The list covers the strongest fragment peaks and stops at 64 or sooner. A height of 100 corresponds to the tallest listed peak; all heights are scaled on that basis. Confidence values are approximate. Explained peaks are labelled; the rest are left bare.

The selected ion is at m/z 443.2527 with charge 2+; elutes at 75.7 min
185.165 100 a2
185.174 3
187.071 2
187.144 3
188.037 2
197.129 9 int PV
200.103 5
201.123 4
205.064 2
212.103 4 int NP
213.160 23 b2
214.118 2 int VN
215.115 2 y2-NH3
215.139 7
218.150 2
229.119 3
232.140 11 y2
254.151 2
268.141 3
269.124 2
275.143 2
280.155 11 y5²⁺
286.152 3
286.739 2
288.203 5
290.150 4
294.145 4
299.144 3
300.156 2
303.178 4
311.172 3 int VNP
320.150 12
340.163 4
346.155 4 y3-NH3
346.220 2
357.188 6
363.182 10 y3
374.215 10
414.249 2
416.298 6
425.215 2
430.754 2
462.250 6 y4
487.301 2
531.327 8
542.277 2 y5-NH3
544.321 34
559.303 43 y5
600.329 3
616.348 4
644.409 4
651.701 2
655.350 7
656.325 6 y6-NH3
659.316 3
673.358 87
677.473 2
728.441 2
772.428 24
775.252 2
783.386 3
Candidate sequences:
1. LVNPVMGR | 99%
Theoretical neutral mass: 884.4902 Da
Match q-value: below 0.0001
Protein: YbaK/aminoacyl-tRNA synthetase-associated domain-containing protein (CT1883, Q8KBA6)
Taxon: Chlorobaculum tepidum
Order taken from the database: L1-V2, G7-R8

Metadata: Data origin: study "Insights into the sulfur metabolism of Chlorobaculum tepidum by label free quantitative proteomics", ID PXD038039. The origin of the sample is Chlorobaculum tepidum TLS. Experimental condition: material: whole cell lysate; time: 40 hours post incubation. Enzyme: trypsin. Fragmentation type: HCD.